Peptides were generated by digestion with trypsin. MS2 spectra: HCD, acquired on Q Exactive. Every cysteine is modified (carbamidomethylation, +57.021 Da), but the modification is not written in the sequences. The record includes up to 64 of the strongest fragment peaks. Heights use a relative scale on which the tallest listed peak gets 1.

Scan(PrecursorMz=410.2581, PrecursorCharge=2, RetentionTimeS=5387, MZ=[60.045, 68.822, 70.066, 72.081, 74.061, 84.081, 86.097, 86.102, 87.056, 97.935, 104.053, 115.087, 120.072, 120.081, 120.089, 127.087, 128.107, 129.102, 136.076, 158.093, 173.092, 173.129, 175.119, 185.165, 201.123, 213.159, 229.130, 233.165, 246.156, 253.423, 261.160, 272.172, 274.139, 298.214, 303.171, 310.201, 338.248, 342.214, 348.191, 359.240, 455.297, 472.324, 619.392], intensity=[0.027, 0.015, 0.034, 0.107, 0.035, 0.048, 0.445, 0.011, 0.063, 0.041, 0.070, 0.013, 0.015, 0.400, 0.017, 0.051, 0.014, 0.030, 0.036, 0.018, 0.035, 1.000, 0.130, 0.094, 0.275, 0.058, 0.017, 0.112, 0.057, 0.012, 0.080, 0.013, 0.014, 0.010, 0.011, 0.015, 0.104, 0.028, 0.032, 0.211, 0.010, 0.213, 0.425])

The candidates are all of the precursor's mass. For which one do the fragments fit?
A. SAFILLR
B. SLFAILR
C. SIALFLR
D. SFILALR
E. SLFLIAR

E

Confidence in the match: 0.98
Fragment ions:
175.119 y1
246.156 y2
359.240 y3
472.324 y4
619.392 y5
310.201 y5++
201.123 b2
348.191 b3
158.093 y1-NH3
229.130 y2-NH3
342.214 y3-NH3
455.297 y4-NH3
60.045 a1
173.129 a2
233.165 int LF-CO
261.160 int LF
298.214 int LIA
86.097 imm L/I
120.081 imm F